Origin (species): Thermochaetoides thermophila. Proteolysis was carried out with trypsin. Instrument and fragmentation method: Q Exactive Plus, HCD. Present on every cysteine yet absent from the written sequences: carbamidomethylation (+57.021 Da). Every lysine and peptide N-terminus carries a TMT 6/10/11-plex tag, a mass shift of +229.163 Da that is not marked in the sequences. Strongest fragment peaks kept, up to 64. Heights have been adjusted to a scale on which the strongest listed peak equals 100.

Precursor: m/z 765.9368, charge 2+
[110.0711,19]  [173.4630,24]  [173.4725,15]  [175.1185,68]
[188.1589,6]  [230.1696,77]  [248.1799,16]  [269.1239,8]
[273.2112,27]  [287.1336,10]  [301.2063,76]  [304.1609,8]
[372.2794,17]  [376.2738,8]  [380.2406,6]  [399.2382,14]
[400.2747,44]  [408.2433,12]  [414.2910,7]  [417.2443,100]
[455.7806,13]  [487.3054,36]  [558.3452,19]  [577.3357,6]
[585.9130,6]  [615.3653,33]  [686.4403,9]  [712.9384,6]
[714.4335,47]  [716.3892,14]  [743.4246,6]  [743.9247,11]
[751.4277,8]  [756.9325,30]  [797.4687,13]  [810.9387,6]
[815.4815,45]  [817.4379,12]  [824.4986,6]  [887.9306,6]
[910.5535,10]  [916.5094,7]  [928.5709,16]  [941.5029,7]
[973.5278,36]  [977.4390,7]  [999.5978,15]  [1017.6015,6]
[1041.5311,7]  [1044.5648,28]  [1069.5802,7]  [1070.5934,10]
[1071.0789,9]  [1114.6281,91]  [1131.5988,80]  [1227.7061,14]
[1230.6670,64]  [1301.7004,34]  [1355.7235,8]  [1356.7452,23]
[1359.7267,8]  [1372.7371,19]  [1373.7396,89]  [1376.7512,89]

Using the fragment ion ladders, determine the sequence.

Neutral mass 1529.859 Da (precursor m/z 765.9368, 2+).

With water plus a proton (19.018) as the starting point, the y ladder from the C-terminus reads:
y1 175.1185: +156.1007 = R
y2 304.1609: +129.0424 = E
y3 417.2443: +113.0834 = L/I
y 716.3892: +299.1449 = maybe L/I + W; order not shown
y 817.4379: +101.0487 = T
y 916.5094: +99.0715 = V
y 973.5278: +57.0184 = G
y 1044.5648: +71.0370 = A
y 1131.5988: +87.0340 = S
y 1230.6670: +99.0682 = V
Difference between MH+ and the last y ion: 300.20 = A with the terminal +229.16

From the N-terminus, the b series, with one proton (1.007) as its origin:
b1 301.2063: +300.1990 = A with the terminal +229.16
b2 400.2747: +99.0684 = V
b3 487.3054: +87.0307 = S
b4 558.3452: +71.0398 = A
b5 615.3653: +57.0201 = G
b6 714.4335: +99.0682 = V
b7 815.4815: +101.0480 = T
b8 928.5709: +113.0894 = L/I
b9 999.5978: +71.0269 = A
b10 1114.6281: +115.0303 = D
b11 1227.7061: +113.0780 = L/I
b12 1356.7452: +129.0391 = E
Subtracting water and the last b ion from MH+: 156.11 = R

We match the spectrum to AVSAGVTLADIER, calculated mass 1529.862 Da. Caveat: nothing in these steps tells L from I.

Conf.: 99%
Marked peaks: 175.1185 y1 | 230.1696 whole tag | 273.2112 a1 | 287.1336 y2-NH3 | 301.2063 b1 | 304.1609 y2 | 372.2794 a2 | 399.2382 y3-H2O | 400.2747 b2 | 417.2443 y3 | 487.3054 b3 | 558.3452 b4 | 615.3653 b5 | 686.4403 a6 | 714.4335 b6 | 716.3892 y6 | 756.9325 precursor-H2O²⁺ | 797.4687 b7-H2O | 815.4815 b7 | 817.4379 y7 | 910.5535 b8-H2O | 916.5094 y8 | 928.5709 b8 | 973.5278 y9 | 999.5978 b9 | 1044.5648 y10 | 1114.6281 b10 | 1131.5988 y11 | 1227.7061 b11 | 1230.6670 y12 | 1356.7452 b12